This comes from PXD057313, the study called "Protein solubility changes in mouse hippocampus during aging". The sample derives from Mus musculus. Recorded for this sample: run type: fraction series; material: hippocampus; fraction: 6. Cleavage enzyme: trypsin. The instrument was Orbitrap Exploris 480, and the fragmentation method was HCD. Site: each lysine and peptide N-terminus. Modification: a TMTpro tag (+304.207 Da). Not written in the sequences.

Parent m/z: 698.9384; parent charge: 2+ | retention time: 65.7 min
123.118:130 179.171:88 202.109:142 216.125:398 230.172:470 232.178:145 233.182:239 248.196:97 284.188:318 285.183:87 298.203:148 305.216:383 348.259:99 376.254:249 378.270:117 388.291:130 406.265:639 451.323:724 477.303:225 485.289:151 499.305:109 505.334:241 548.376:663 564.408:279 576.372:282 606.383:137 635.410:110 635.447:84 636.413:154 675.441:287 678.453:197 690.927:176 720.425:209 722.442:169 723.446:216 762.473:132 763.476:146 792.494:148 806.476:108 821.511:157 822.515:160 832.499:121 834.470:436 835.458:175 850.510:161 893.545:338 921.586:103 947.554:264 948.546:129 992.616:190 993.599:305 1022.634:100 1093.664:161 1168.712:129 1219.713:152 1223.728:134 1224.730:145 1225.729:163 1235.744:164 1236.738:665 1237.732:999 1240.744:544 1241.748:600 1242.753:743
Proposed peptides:
- ATVVSSPK [probable, 90%]
Molecular formula: C50[13C]14H111N11[15N]4O18
Calculated mass: 1395.8583 Da
Precursor error: +2.9 ppm
Share of listed intensity explained: 23%
Backbone bonds with an ion: 7 of 7
Observed mass: 1395.862 Da
Stretches of unproven order: none
Fragment assignments: 451.323 -> y1; 548.376 -> y2; 635.410 -> y3; 722.442 -> y4; 821.511 -> y5; 376.254 -> b1; 477.303 -> b2; 576.372 -> b3; 675.441 -> b4; 762.473 -> b5; 348.259 -> a1; 305.216 -> whole tag; 822.515 -> y5 isotope